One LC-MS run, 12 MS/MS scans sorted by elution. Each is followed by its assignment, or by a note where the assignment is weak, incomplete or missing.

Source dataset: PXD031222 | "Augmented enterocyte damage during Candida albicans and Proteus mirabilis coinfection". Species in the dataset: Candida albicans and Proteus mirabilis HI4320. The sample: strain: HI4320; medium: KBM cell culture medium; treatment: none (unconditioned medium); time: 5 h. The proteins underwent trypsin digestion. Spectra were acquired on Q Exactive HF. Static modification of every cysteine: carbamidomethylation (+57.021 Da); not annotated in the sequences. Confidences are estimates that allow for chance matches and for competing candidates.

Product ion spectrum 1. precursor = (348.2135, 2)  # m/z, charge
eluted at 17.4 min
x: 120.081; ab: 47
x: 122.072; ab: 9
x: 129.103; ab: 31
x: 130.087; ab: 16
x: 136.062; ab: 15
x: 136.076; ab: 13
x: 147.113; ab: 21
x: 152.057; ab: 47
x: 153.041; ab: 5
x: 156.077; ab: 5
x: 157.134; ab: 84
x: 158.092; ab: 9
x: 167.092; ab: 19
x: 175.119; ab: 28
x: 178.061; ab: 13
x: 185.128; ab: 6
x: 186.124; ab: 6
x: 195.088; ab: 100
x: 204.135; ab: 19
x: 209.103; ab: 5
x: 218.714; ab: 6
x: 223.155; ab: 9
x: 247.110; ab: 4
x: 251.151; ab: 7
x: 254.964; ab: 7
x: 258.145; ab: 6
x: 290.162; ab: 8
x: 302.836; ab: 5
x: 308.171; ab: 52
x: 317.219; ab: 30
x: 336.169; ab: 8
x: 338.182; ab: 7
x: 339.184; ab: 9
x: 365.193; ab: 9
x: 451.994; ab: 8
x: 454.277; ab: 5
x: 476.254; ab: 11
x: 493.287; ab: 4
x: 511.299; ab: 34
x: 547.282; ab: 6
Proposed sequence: AIGHIGK
Confidence in the match: fairly high
Alternative assignments: none close
Elemental formula: C31H54N10O8 | Explained intensity: 43% | Observed mass: 694.412 Da
Marked peaks: {"y1+": 147.113, "y2+": 204.135, "y3+": 317.219, "y4+": 454.277, "y5+": 511.299, "b2+": 185.128, "y1-H2O+": 129.103, "y1-NH3+": 130.087, "y2-H2O+": 186.124, "a2+": 157.134, "int IGH": 308.171, "int GHIG": 365.193}

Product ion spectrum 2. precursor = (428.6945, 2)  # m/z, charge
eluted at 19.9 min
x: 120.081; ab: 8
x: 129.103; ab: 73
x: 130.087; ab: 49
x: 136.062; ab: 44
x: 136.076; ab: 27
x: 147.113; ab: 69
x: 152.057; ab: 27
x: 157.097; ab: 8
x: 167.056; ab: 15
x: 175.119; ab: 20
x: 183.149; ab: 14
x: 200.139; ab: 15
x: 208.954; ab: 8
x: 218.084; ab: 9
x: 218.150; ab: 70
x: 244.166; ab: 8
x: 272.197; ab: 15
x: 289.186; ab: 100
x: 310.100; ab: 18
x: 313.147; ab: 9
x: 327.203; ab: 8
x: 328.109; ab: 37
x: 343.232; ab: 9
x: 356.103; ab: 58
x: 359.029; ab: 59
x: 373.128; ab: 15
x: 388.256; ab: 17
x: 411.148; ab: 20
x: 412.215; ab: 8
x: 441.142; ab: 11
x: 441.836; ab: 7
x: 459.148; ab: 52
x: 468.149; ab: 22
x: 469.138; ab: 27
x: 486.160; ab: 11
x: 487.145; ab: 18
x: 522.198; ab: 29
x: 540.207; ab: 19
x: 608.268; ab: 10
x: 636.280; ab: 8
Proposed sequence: unidentified
Observed mass: 855.374 Da

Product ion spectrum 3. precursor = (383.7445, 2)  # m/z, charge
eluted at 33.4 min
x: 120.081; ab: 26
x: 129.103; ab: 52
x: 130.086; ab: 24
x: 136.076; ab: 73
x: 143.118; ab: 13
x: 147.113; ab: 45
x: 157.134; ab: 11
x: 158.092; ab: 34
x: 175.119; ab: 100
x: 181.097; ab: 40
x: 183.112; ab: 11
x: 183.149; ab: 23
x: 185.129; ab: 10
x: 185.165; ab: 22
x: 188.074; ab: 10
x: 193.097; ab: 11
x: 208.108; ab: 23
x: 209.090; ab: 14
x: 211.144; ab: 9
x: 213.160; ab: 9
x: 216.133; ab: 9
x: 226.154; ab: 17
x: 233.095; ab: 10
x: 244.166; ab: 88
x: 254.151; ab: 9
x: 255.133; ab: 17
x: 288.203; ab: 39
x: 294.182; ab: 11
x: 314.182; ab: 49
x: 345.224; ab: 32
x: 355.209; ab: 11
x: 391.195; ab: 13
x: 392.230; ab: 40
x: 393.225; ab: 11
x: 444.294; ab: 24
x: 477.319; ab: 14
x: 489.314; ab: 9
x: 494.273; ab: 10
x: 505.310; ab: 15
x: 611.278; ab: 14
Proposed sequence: QPIAIPK
Confidence in the match: very low
Alternative assignments: none close
Observed mass: 765.474 Da
Marked peaks: {"y1+": 147.113, "y2+": 244.166, "y1-H2O+": 129.103, "y1-NH3+": 130.086, "y2-H2O+": 226.154, "b2-H2O+": 208.108, "b2-NH3+": 209.090, "b4-H2O+": 392.230, "b5-H2O+": 505.310}

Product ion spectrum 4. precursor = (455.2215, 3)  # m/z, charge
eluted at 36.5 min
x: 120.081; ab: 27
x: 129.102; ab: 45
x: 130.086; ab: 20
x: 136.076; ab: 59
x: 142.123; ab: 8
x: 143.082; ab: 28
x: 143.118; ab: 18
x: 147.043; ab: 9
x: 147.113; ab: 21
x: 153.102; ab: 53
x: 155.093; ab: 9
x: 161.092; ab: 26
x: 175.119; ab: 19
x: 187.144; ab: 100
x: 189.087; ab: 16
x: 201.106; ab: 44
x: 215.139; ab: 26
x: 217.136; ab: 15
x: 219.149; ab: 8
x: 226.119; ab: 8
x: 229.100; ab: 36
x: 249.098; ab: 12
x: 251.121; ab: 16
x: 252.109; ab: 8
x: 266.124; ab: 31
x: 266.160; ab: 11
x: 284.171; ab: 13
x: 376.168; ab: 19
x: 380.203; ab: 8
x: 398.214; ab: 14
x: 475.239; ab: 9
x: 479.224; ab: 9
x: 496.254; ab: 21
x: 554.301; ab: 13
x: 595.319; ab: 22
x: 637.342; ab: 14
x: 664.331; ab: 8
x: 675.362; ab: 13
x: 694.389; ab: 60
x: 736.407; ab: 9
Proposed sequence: none found
Observed mass: 1362.643 Da

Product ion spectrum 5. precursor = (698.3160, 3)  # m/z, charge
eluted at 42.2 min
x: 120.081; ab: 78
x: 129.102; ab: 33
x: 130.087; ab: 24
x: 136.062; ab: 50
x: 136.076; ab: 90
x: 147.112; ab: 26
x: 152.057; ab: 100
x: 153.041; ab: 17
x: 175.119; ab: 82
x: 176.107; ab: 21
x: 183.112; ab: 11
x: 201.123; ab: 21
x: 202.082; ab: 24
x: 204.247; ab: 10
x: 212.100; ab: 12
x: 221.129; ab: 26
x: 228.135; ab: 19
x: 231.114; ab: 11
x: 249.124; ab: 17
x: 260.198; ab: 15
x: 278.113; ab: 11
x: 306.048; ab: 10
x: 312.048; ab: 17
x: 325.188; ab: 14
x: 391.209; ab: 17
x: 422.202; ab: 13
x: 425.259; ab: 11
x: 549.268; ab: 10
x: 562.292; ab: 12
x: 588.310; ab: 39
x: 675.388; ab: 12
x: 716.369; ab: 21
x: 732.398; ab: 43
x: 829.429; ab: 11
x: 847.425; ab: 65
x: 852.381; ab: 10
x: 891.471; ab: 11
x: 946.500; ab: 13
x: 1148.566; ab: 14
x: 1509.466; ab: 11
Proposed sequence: unknown
Observed mass: 2091.926 Da

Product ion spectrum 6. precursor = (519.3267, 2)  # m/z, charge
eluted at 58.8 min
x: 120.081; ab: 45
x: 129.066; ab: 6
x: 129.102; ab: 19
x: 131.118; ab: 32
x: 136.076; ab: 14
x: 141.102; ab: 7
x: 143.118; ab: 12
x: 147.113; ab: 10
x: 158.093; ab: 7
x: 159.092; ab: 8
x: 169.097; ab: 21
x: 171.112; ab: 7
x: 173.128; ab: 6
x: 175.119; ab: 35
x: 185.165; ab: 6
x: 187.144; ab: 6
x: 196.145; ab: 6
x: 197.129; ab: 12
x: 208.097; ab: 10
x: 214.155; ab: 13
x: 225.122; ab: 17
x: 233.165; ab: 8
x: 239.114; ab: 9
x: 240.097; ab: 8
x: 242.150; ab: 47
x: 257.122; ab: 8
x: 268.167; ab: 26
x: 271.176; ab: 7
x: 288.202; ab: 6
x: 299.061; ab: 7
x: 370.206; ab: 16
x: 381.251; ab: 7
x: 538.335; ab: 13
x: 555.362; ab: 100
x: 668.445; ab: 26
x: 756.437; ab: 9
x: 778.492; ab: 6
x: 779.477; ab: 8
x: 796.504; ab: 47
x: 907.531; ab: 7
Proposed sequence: unidentified
Observed mass: 1036.639 Da

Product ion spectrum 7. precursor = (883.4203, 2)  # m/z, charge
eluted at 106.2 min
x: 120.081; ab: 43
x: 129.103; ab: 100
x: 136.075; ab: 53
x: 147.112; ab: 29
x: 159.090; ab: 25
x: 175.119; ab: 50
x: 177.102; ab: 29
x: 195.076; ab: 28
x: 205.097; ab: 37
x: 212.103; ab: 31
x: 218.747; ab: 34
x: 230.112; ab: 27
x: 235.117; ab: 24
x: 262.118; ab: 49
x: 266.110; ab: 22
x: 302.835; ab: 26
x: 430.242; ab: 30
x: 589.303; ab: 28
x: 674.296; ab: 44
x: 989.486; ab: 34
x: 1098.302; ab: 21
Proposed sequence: unknown
Observed mass: 1764.826 Da

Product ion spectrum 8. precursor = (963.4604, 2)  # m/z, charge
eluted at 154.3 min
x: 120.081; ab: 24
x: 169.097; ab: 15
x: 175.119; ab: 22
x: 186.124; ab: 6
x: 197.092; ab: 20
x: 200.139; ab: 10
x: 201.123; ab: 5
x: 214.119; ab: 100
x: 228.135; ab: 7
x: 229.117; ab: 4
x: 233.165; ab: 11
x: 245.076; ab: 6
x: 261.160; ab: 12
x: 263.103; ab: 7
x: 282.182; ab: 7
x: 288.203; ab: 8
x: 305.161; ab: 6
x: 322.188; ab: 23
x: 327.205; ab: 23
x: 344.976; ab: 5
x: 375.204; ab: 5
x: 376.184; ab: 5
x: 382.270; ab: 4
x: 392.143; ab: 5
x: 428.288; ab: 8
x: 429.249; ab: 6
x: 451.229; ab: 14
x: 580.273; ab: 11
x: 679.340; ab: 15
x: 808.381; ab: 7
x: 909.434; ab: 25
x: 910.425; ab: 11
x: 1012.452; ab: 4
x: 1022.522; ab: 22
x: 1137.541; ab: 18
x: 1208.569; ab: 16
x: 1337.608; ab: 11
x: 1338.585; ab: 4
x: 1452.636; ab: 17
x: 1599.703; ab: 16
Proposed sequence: unknown
Observed mass: 1924.906 Da

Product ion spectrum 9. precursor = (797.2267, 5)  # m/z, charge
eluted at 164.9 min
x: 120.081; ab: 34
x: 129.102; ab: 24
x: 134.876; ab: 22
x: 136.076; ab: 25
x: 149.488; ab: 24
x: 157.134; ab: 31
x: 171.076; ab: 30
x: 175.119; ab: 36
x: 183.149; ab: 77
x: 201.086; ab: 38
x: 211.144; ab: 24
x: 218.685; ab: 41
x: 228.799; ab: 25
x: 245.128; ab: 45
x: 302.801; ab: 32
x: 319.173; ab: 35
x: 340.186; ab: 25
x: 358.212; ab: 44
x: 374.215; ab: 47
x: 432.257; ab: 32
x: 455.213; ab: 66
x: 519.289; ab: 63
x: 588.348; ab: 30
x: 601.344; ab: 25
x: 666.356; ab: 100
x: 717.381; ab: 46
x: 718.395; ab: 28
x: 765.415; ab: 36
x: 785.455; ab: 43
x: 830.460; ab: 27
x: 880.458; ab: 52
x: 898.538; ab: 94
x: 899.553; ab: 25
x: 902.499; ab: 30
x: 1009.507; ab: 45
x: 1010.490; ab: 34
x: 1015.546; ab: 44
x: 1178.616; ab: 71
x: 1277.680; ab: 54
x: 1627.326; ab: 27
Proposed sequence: unknown
Observed mass: 3981.097 Da

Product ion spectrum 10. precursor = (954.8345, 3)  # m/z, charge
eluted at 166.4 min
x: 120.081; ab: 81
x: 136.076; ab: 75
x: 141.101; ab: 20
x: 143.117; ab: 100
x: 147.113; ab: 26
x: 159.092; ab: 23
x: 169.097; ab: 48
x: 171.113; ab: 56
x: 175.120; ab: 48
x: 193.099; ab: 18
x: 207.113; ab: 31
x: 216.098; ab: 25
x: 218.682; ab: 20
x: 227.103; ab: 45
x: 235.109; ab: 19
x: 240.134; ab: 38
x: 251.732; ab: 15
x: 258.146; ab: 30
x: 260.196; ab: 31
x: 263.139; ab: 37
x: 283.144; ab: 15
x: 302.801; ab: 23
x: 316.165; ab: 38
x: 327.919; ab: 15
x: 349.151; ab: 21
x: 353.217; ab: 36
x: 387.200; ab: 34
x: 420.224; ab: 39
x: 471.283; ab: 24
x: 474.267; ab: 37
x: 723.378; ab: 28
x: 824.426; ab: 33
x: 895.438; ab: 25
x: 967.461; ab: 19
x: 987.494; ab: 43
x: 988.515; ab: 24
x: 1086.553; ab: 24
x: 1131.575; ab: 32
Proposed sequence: GLSFGGSLIRPEATGYGLVYFTNAMLK
Confidence in the match: fairly high
Alternative assignments: none close
Elemental formula: C132H204N32O37S | Explained intensity: 61% | Observed mass: 2861.482 Da
Marked peaks: {"y1+": 147.113, "y2+": 260.196, "y7+": 824.426, "y8+": 987.494, "y9+": 1086.553, "b2+": 171.113, "b3+": 258.146, "b3-H2O+": 240.134, "b4-H2O+": 387.200, "a2+": 143.117, "int SF-CO": 207.113, "int TN": 216.098, "int PE": 227.103, "int SF": 235.109, "int VY": 263.139, "int AML": 316.165, "int SFGG": 349.151, "Imm-F": 120.081, "Imm-Y": 136.076}

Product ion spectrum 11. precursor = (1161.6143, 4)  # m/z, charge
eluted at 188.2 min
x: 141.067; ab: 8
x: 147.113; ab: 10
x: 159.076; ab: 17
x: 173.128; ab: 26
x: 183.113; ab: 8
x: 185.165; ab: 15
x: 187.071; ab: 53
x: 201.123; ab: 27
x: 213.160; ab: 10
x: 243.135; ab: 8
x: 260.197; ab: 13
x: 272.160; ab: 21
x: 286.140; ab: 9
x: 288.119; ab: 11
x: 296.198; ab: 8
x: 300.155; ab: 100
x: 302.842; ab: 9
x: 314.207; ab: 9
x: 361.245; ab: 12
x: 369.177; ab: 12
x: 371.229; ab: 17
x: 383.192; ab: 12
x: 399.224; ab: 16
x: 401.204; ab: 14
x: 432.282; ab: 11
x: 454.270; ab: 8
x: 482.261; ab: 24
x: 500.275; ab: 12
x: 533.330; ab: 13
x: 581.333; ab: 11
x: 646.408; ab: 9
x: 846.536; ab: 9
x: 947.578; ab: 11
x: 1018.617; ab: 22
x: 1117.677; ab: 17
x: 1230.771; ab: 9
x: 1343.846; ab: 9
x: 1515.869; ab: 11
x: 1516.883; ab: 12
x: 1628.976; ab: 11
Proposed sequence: not identified
Observed mass: 4642.428 Da

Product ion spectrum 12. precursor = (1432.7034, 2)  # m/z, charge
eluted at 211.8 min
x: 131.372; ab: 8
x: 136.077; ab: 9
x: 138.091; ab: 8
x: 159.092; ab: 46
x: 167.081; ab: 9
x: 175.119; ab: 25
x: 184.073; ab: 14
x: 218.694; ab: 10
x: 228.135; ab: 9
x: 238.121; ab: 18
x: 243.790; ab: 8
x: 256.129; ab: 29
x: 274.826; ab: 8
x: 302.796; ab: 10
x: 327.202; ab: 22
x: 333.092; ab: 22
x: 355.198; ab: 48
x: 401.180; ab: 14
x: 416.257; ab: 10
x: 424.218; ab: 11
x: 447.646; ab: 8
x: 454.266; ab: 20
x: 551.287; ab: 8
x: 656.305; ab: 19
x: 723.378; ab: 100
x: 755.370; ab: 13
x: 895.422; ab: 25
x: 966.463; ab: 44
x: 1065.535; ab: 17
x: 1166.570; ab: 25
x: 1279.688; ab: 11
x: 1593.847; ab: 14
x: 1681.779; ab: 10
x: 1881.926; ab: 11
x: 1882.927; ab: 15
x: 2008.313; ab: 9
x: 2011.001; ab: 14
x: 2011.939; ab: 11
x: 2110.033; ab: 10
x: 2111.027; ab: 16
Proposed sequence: QVKYTPRHNHFVEDMLNHDLTNR
Confidence in the match: low
Alternative assignments: none close
Observed mass: 2863.392 Da
Marked peaks: {"y1+": 175.119, "b2+": 228.135, "b17+": 2110.033, "Imm-Y": 136.077, "b17+ isotope": 2111.027}